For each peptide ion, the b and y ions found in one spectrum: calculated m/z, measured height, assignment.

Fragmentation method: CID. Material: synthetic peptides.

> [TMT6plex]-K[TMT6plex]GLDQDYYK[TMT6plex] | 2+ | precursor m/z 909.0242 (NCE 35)
<peaks>
376.28,130 "y1"
436.78,40 "b4 2+"
539.34,110 "y2"
558.33,100 "b6 2+"
587.43,140 "b1"
639.86,20 "b7 2+"
644.45,30 "b2"
702.40,999 "y3"
721.39,40 "b8 2+"
757.53,70 "b3"
817.43,50 "y4"
872.56,889 "b4"
945.49,569 "y5"
1000.62,60 "b5"
1060.51,70 "y6"
1115.65,889 "b6"
1173.60,20 "y7"
1230.62,190 "y8"
1278.71,100 "b7"
1441.77,130 "b8"
</peaks>

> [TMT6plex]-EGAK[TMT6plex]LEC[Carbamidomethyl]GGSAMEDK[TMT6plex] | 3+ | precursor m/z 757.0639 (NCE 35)
<peaks>
359.21,60 "b1"
376.28,430 "y1"
416.23,20 "b2"
422.77,60 "b4 2+"
455.23,10 "y6 2+"
479.31,100 "b5 2+"
487.27,30 "b3"
491.30,110 "y2"
543.83,300 "b6 2+"
592.27,30 "y9 2+"
620.35,140 "y3"
623.85,110 "b7 2+"
652.36,70 "b8 2+"
680.87,110 "b9 2+"
713.33,60 "y11 2+"
724.38,370 "b10 2+"
759.90,60 "b11 2+"
822.42,100 "y5"
825.42,90 "b12 2+"
844.53,30 "b4"
889.94,220 "b13 2+"
891.96,50 "y12 2+"
909.45,40 "y6"
927.48,20 "y13 2+"
947.46,999 "b14 2+"
955.99,320 "y14 2+"
957.61,50 "b5"
966.48,50 "y7"
1023.50,90 "y8"
1086.66,40 "b6"
1183.53,120 "y9"
1312.57,30 "y10"
1360.73,10 "b9"
1425.66,10 "y11"
1447.76,10 "b10"
</peaks>

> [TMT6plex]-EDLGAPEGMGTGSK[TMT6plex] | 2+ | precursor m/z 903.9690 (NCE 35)
<peaks>
359.21,70 "b1"
376.28,60 "y1"
463.31,40 "y2"
474.24,450 "b2"
520.33,80 "y3"
546.78,20 "y9 2+"
587.32,130 "b3"
621.38,40 "y4"
644.35,370 "b4"
678.40,170 "y5"
715.38,579 "b5"
809.44,50 "y6"
812.44,20 "b6"
866.46,370 "y7"
941.48,220 "b7"
995.50,30 "y8"
998.50,60 "b8"
1092.56,999 "y9"
1129.54,80 "b9"
1163.59,100 "y10"
1186.56,50 "b10"
1220.61,270 "y11"
1287.61,20 "b11"
1333.70,330 "y12"
1344.63,20 "b12"
1431.66,30 "b13"
1448.73,80 "y13"
</peaks>

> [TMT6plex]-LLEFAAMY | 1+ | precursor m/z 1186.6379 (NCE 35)
<peaks>
343.25,20 "b1"
456.34,70 "b2"
585.38,270 "b3"
732.45,310 "b4"
803.49,549 "b5"
874.52,999 "b6"
1005.56,659 "b7"
</peaks>

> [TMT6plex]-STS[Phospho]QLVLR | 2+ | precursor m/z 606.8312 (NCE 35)
<peaks>
175.12,130 "y1"
288.20,480 "y2"
317.20,60 "b1"
387.27,589 "y3"
418.25,80 "b2"
448.73,30 "y7 2+"
500.36,320 "y4"
585.25,360 "b3"
628.41,999 "y5"
713.31,50 "b4"
795.41,90 "y6"
826.39,480 "b5"
896.46,100 "y7"
925.46,659 "b6"
1038.54,440 "b7"
</peaks>

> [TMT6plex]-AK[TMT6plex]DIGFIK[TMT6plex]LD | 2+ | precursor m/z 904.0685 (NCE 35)
<peaks>
301.21,10 "b1"
472.30,10 "b5 2+"
545.84,20 "b6 2+"
602.38,30 "b7 2+"
604.39,150 "y3"
658.47,110 "b2"
717.47,90 "y4"
753.97,110 "y9 2+"
773.49,849 "b3"
781.01,979 "b8 2+"
837.55,999 "b9 2+"
864.54,60 "y5"
886.58,170 "b4"
921.56,150 "y6"
943.60,60 "b5"
1034.64,549 "y7"
1090.67,150 "b6"
1149.67,100 "y8"
1203.75,180 "b7"
1506.93,30 "y9"
</peaks>

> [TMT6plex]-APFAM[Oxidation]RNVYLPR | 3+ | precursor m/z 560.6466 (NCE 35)
<peaks>
175.12,62 "y1"
272.17,86 "y2"
274.66,25 "y4 2+"
301.21,160 "b1"
385.26,86 "y3"
398.26,25 "b2"
459.27,62 "y7 2+"
460.25,197 "b6 2+"
517.28,247 "b7 2+"
532.79,99 "y8 2+"
545.33,247 "b3"
548.32,271 "y4"
566.81,25 "b8 2+"
568.31,12 "y9 2+"
616.37,259 "b4"
647.39,111 "y5"
648.34,185 "b9 2+"
690.37,395 "y11 2+"
704.88,579 "b10 2+"
753.41,197 "b11 2+"
761.43,999 "y6"
763.40,333 "b5"
</peaks>

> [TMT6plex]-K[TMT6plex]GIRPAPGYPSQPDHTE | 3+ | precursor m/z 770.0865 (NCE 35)
<peaks>
249.11,10 "y2"
386.17,40 "y3"
457.32,50 "b4 2+"
537.23,10 "y9 2+"
541.37,30 "b6 2+"
565.74,20 "y10 2+"
587.43,30 "b1"
589.89,20 "b7 2+"
598.25,130 "y5"
614.27,20 "y11 2+"
618.40,50 "b8 2+"
644.45,30 "b2"
649.79,30 "y12 2+"
698.31,20 "y13 2+"
699.93,230 "b9 2+"
726.31,60 "y6"
748.46,310 "b10 2+"
757.53,30 "b3"
791.98,60 "b11 2+"
813.34,20 "y7"
832.90,20 "y15 2+"
856.01,999 "b12 2+"
861.42,20 "y16 2+"
904.53,30 "b13 2+"
910.39,60 "y8"
913.63,60 "b4"
962.05,749 "b14 2+"
1010.69,20 "b5"
1030.58,40 "b15 2+"
1073.45,10 "y9"
1081.10,20 "b16 2+"
1081.72,10 "b6"
1398.86,10 "b9"
</peaks>

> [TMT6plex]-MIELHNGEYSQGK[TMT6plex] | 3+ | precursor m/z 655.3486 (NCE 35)
<peaks>
361.21,30 "b1"
376.28,150 "y1"
427.24,410 "b5 2+"
433.30,529 "y2"
470.75,10 "y6 2+"
474.29,40 "b2"
484.27,340 "b6 2+"
512.78,210 "b7 2+"
556.28,40 "y8 2+"
561.36,300 "y3"
577.30,999 "b8 2+"
603.34,450 "b3"
624.81,200 "y9 2+"
648.39,490 "y4"
658.83,70 "b9 2+"
681.35,290 "y10 2+"
702.34,120 "b10 2+"
716.42,400 "b4"
745.88,30 "y11 2+"
766.37,270 "b11 2+"
794.89,80 "b12 2+"
802.42,50 "y12 2+"
811.45,420 "y5"
853.48,180 "b5"
940.49,70 "y6"
997.52,140 "y7"
1024.54,10 "b7"
1111.56,100 "y8"
1153.59,120 "b8"
</peaks>

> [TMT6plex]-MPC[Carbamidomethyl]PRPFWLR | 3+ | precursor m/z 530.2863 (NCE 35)
<peaks>
175.12,140 "y1"
237.64,30 "y3 2+"
288.20,20 "y2"
359.71,70 "y5 2+"
361.21,240 "b1"
436.23,320 "b5 2+"
437.76,10 "y6 2+"
458.26,20 "b2"
474.28,60 "y3"
484.75,30 "b6 2+"
486.28,140 "y7 2+"
558.29,170 "b7 2+"
566.30,20 "y8 2+"
614.82,440 "y9 2+"
618.29,320 "b3"
621.35,150 "y4"
651.33,450 "b8 2+"
707.87,999 "b9 2+"
715.35,50 "b4"
718.40,979 "y5"
1301.65,20 "b8"
</peaks>

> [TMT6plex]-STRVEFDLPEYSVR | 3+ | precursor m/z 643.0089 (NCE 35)
<peaks>
274.19,10 "y2"
287.68,30 "b3 2+"
337.21,20 "b4 2+"
361.22,10 "y3"
375.69,20 "y6 2+"
401.73,140 "b5 2+"
475.27,40 "b6 2+"
524.28,260 "y4"
532.78,999 "b7 2+"
589.32,100 "b8 2+"
627.80,20 "y10 2+"
637.85,20 "b9 2+"
653.33,20 "y5"
702.37,450 "b10 2+"
750.38,250 "y6"
783.90,90 "b11 2+"
805.91,10 "y13 2+"
827.42,150 "b12 2+"
863.46,539 "y7"
876.95,30 "b13 2+"
978.49,30 "y8"
1064.56,20 "b7"
1125.56,50 "y9"
1177.64,30 "b8"
</peaks>